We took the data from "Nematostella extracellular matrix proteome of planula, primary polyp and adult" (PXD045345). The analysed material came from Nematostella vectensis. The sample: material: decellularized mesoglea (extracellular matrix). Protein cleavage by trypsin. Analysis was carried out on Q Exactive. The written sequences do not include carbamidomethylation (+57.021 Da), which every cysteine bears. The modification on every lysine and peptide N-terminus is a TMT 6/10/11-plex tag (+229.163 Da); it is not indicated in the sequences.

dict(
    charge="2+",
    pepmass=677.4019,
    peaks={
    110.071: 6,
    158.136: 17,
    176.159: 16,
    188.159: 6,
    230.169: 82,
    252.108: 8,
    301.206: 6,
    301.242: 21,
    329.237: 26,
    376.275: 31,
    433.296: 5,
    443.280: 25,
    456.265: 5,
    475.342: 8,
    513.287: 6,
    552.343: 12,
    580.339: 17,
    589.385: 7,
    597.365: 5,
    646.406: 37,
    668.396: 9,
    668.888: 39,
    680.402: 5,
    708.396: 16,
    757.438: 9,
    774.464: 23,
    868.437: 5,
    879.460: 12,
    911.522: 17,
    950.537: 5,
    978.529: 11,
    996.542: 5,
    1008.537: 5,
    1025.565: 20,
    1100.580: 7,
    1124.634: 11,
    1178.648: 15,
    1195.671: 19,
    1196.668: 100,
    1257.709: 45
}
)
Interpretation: VNHQGNVK (99%)
Mass error: -2.8 ppm
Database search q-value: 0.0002
Organism: Nematostella vectensis
Annotated peaks: 110.071 (imm(H)) | 230.169 (intact tag) | 252.108 (internal NH) | 301.242 (a1) | 329.237 (b1) | 376.275 (y1) | 443.280 (b2) | 456.265 (y6(2+)) | 475.342 (y2) | 513.287 (y7(2+)) | 552.343 (a3) | 580.339 (b3) | 589.385 (y3) | 646.406 (y4) | 668.396 (prec-18(2+)) | 668.888 (prec-17(2+)) | 680.402 (a4) | 708.396 (b4) | 757.438 (y5-17) | 774.464 (y5) | 879.460 (b6) | 911.522 (y6) | 950.537 (a7) | 978.529 (b7) | 1008.537 (y7-17) | 1025.565 (y7)